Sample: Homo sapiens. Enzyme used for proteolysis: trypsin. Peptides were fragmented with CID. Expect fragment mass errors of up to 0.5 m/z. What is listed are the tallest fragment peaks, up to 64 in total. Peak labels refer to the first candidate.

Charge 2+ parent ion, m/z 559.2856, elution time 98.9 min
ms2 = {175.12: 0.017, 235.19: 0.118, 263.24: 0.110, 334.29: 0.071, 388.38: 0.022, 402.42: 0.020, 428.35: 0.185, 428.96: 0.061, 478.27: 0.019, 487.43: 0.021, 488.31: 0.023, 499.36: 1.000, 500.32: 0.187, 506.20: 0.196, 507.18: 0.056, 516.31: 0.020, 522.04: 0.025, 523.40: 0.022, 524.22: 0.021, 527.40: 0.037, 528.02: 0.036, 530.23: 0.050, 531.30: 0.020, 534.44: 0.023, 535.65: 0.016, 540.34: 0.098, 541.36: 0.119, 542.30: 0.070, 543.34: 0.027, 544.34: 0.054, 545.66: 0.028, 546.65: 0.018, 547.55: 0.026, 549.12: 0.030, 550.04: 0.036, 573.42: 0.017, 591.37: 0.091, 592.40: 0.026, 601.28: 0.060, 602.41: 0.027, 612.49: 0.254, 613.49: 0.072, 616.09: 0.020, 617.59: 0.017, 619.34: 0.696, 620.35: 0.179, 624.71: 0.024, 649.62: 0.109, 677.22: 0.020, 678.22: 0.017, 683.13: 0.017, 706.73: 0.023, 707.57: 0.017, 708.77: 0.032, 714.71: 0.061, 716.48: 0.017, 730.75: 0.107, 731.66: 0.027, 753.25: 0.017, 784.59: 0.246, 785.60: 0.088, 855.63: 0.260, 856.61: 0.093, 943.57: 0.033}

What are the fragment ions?
y3 +NLR	402.42
y4 +P	499.36
y5 +I	612.49
y6 +D(cam)	784.59
y7 +A	855.63
y7++	428.35
b2 +DF	263.24
b3 +A	334.29
b4 +D(cam)	506.20
b5 +I	619.34
b6 +P	716.48
b8 +NL	943.57
b4-H2O	488.31
b5-H2O	601.28
a2	235.19
a5	591.37
y4 M+1	500.32
b4 M+1	507.18
b5-H2O M+1	602.41
y5 M+1	613.49
b5 M+1	620.35
y6 M+1	785.60
y7 M+1	856.61

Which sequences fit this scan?
DFAD(cam)IPNLR
Estimated confidence: 0.90
Alternatives: n/a

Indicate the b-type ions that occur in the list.
b2, b3, b4, b5, b6 and b8.

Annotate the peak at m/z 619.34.
The ion observed at m/z 619.34 is b5. It represents the first 5 residues (DFADI), charge 1+.

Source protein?
Mimecan (OGN, P20774), residues 138 to 146.

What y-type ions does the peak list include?
y3, y4, y5, y6 and y7.